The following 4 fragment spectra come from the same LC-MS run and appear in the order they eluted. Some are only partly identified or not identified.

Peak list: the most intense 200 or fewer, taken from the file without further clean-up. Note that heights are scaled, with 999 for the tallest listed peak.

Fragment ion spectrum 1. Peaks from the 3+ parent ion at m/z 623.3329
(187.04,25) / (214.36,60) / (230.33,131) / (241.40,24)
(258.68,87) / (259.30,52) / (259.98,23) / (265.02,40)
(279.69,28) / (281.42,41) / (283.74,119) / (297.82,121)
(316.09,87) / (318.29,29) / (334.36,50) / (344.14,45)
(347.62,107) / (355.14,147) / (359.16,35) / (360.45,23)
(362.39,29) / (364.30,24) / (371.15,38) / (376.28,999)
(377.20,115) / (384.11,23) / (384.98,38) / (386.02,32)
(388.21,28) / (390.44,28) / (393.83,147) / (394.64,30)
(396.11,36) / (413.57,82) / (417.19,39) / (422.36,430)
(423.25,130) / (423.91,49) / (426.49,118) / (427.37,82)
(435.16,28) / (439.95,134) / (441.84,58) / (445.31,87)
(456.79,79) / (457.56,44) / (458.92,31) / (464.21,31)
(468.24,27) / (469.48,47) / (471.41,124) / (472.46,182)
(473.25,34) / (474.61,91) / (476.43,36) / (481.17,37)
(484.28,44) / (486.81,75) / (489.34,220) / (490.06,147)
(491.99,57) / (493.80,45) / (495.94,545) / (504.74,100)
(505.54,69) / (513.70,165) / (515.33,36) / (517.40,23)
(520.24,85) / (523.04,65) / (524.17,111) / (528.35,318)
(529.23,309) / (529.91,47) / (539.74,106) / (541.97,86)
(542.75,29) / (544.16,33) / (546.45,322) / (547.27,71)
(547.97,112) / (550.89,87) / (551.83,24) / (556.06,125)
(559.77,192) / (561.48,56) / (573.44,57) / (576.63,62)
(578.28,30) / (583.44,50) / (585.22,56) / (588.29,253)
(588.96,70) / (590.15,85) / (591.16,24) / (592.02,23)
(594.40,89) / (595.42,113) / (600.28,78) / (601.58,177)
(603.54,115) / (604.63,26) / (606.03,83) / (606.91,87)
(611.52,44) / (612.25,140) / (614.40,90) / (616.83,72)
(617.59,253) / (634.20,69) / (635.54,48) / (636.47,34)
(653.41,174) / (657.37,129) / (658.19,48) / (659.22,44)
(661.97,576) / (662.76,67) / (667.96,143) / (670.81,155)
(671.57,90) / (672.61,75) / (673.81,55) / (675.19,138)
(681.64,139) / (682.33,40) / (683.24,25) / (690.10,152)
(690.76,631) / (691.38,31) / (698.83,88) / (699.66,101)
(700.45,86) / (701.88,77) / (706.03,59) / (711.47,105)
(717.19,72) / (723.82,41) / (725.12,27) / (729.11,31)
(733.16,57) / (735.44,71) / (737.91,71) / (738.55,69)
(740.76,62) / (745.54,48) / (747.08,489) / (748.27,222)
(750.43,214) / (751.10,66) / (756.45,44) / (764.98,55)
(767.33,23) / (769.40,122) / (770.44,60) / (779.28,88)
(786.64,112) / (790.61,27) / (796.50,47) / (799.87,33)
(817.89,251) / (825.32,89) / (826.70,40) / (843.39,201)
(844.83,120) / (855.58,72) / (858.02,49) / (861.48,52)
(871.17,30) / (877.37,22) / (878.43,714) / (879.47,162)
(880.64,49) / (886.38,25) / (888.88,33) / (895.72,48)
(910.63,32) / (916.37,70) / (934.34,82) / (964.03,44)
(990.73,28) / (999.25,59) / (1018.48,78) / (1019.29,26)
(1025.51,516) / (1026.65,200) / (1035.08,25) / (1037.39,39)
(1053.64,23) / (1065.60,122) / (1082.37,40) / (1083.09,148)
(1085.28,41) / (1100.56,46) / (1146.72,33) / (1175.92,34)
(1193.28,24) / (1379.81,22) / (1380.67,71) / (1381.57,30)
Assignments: y1 +K(+229.16) at 376.28, y2 +L at 489.34, y3 +G at 546.45, y4 +E(-18.01) at 657.37, y5++ +E at 393.83, y6 +G at 843.39, y6++ at 422.36, y7++ +F at 495.94, y8++ +Q at 559.77, y10++ +YD at 698.83, b4 at 750.43, b5 +Q at 878.43, b6 +F at 1025.51, b7++ +G at 541.97, b9++ +EE(-18.01) at 661.97, b10++ +G at 690.76, b11++ +L at 747.08, y3-H2O at 528.35, y5-NH3 at 769.40, y1 13C at 377.20, y3 13C at 547.27, y4 13C at 658.19, y5-NH3 13C at 770.44, b5 13C at 879.47, b6 13C at 1026.65
Proposed peptide: (+229.16)-EIYDQFGEE(-18.01)GLK(+229.16)
Chance of being right: 50%
Other candidates: (+229.16)-EIYDQFGE(-18.01)EGLK(+229.16), 40%
Same sequence; the site is what is uncertain.
Measured neutral mass: 1866.977 Da

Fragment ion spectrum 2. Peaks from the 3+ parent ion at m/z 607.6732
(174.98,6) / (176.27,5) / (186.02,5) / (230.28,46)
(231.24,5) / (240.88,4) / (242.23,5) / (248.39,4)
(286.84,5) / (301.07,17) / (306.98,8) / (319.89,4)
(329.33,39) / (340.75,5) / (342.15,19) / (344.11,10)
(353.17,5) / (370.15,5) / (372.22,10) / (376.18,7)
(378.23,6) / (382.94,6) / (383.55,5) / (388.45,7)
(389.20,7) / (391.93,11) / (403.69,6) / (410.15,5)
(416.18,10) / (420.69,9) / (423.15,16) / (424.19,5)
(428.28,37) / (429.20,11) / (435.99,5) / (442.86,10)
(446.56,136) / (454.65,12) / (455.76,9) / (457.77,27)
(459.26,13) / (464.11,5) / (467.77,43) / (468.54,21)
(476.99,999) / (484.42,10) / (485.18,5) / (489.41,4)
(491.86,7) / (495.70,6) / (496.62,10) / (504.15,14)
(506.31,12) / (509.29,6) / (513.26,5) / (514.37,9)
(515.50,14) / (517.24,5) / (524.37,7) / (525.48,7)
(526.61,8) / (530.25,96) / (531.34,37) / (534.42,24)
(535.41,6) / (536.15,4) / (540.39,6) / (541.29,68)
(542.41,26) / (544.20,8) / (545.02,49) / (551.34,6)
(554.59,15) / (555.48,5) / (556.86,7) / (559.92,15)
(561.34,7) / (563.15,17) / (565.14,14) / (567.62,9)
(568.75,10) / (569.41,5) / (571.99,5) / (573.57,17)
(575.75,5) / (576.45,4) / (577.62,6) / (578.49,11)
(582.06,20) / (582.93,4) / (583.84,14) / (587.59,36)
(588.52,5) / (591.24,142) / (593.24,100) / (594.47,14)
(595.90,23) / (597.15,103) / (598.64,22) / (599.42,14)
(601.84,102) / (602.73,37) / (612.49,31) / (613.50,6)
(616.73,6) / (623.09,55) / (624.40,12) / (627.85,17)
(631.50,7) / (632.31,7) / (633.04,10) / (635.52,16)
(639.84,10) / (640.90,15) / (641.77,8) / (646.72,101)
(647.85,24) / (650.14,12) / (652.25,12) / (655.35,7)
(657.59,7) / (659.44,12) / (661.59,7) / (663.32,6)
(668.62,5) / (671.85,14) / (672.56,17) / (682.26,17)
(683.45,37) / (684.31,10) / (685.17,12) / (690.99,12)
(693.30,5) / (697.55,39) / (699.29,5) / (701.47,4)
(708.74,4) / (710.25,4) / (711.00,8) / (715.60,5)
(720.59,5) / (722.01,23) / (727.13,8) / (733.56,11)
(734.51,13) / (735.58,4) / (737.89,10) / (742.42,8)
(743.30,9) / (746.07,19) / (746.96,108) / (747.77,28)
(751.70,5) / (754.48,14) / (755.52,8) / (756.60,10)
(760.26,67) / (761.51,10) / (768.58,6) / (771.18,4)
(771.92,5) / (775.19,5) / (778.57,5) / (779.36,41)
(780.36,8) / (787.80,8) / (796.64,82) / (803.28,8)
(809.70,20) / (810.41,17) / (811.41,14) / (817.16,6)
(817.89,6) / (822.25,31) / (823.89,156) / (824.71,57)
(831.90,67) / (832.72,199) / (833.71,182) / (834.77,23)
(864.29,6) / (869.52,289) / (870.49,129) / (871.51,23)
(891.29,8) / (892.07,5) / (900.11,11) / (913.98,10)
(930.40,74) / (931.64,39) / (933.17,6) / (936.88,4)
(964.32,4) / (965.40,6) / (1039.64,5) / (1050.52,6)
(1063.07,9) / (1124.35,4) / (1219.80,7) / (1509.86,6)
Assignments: y4++ at 230.28, y5 +A at 530.25, y9++ at 476.99, y10++ +D at 534.42, y14++ at 697.55, y15++ +V at 746.96, b1 +(+229.16)-V at 329.33, b2 +V at 428.28, b3 +L at 541.29, b4 +A at 612.49, b5 +A at 683.45, b7 +AD at 869.52, b11++ at 646.72, b15++ at 823.89, y8-NH3 at 822.25, y9-H2O++ at 467.77, parent-H2O+++ at 601.84, b2 13C at 429.20, y5 13C at 531.34, b3 13C at 542.41, b4 13C at 613.50, b5 13C at 684.31, b7 13C at 870.49
Proposed peptide: (+229.16)-VVLAAADLGTEAGVQR, carrying a sodium ion in place of a proton (+21.982 Da) at an undetermined site
Chance of being right: 90%
Measured neutral mass: 1819.998 Da

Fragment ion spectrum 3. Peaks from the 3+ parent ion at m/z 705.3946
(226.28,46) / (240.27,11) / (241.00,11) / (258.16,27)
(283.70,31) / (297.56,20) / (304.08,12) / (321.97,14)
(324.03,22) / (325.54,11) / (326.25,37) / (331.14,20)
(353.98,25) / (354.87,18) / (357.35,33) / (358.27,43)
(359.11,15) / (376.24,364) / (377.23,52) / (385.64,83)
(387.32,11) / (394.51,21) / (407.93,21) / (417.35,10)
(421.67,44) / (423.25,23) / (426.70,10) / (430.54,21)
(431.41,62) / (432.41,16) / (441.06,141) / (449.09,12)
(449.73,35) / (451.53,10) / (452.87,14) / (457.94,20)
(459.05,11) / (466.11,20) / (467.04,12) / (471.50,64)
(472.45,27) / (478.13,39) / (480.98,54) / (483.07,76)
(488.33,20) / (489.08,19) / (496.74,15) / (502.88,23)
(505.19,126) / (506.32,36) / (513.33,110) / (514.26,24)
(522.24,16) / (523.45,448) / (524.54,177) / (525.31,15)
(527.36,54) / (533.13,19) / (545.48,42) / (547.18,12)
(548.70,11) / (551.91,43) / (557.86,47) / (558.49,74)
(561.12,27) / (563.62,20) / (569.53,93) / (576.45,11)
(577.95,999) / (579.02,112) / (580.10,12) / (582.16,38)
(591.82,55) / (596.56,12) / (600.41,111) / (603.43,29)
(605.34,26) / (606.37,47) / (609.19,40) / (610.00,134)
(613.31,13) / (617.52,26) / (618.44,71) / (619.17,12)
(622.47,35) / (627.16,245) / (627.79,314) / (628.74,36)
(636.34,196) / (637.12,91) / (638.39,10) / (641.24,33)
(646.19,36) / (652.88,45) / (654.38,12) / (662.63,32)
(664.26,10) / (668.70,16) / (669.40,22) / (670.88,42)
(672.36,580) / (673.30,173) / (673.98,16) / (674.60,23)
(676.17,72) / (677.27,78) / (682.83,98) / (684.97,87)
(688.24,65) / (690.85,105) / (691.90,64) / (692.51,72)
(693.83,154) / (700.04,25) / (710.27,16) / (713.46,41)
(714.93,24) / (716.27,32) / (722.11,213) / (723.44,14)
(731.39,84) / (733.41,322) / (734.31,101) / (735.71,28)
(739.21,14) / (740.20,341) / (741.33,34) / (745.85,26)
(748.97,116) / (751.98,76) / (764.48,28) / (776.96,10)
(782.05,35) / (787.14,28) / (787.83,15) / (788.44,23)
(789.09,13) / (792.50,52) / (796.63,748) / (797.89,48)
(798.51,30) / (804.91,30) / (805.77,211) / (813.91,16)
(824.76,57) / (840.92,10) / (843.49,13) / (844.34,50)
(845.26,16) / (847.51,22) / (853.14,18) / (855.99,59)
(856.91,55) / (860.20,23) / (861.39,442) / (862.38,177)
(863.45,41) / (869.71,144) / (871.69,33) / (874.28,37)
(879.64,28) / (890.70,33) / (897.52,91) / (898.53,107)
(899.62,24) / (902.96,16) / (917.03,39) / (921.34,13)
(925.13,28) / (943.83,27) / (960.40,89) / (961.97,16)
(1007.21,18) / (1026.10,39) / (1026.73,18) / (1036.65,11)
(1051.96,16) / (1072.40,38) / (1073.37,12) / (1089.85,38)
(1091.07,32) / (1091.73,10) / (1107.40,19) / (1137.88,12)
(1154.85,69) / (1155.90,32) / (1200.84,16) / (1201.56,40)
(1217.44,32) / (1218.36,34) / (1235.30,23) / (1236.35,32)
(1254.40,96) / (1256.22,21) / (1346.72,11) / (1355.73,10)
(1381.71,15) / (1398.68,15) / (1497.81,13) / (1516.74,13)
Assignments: y1 +K(+229.16) at 376.24, y2 +F at 523.45, y3 +I at 636.34, y4 +N(-17.03) at 733.41, y5 +Q at 861.39, y6 +V at 960.40, y10++ at 722.11, b4 at 672.36, b6 +PQ at 897.52, b7++ +Q at 513.33, b8++ +E at 577.95, b9++ +V at 627.79, b11++ +QN(-17.03) at 740.20, b12++ +I at 796.63, y8-H2O++ at 600.41, b10-H2O++ or b10-NH3++ at 682.83, y1 13C at 377.23, y2 13C at 524.54, y4 13C at 734.31, y5 13C at 862.38
Proposed peptide: (+229.16)-QLSNPQQEVQN(-17.03)IFK(+229.16)
Chance of being right: 65%
Other candidates: (+229.16)-QLSNPQQEVQ(-17.03)NIFK(+229.16), 10%; anything else, 25%
Same sequence; the site is what is uncertain.
Measured neutral mass: 2113.162 Da

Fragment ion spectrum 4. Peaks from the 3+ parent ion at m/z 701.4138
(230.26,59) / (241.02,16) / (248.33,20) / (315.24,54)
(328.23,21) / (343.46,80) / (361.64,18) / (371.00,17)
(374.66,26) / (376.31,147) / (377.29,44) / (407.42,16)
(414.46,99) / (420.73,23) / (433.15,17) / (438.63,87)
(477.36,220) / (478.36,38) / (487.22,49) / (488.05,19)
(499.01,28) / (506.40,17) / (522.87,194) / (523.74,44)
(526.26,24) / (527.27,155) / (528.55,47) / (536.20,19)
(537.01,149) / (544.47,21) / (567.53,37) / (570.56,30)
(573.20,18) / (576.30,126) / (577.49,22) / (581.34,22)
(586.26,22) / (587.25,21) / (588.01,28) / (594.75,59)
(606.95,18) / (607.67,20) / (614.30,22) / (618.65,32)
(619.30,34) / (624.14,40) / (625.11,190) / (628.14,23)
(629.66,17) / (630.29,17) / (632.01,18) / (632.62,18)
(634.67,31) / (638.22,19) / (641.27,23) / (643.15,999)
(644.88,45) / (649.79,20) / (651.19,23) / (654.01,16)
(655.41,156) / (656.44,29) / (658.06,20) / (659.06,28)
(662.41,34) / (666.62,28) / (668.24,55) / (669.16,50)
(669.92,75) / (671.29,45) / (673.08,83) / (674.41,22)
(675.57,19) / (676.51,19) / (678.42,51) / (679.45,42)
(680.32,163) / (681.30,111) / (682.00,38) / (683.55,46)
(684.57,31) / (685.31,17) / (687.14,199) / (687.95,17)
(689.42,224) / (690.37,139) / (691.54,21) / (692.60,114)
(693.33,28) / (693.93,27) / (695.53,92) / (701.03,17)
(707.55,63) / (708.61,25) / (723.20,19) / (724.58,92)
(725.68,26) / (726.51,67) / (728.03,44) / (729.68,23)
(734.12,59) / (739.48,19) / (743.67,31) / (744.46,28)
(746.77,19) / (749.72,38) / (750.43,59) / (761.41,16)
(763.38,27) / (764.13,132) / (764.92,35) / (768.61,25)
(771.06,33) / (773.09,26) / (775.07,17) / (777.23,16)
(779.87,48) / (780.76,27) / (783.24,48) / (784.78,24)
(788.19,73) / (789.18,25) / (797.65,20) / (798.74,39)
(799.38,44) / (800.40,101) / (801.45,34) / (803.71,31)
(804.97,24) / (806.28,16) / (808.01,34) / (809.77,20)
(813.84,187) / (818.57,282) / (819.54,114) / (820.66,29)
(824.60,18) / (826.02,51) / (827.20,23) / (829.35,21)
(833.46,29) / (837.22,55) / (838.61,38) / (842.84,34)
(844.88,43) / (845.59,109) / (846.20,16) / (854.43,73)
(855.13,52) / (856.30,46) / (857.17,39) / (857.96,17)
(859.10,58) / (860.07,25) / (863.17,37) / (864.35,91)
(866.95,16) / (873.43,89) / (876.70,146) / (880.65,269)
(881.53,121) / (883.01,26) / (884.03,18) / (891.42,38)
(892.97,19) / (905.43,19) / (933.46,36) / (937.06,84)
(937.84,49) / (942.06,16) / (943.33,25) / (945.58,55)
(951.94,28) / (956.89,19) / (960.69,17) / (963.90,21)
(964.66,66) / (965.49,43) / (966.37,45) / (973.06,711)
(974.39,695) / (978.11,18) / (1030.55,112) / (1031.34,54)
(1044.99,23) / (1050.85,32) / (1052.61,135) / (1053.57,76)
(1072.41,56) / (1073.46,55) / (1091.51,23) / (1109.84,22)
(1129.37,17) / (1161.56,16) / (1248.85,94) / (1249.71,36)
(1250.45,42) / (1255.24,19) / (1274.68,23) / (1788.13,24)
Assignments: y1 +K(+229.16) at 376.31, y2 +T at 477.36, y5 +ELV at 818.57, y7 +PD(+21.98) at 1052.61, y9 +PV at 1248.85, y9++ at 625.11, y11++ +AQ at 724.58, y14++ +ALQ at 880.65, b4 at 655.41, b5 +A at 726.51, b6 +Q at 854.43, b10++ at 643.15, b12++ +EL at 764.13, b13++ +V at 813.84, b14++ +T at 864.35, a1 at 315.24, y7++ or b3 at 527.27, y3 or y8++ at 576.30, parent-H2O+++ at 695.53, y1 13C at 377.29, b4 13C at 656.44, y5 13C at 819.54, y7 13C at 1053.57, y9 13C at 1249.71
Proposed peptide: (+229.16)-LALQAQPVPDELVTK(+229.16), carrying a sodium ion in place of a proton (+21.982 Da) at an undetermined site
Chance of being right: 90%
Measured neutral mass: 2101.220 Da

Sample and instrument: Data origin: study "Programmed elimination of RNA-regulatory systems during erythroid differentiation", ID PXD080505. Species listed for the study: Homo sapiens and Mus musculus. Sample details: material: sorted blood reticulocytes; method: TMT multiplexed, SPS-MS3 with FAIMS; fraction: BPRP fraction 09. Proteins were cut into peptides with trypsin. Frag. method: CID. Low-resolution MS/MS; allow 0.5 m/z on fragment masses.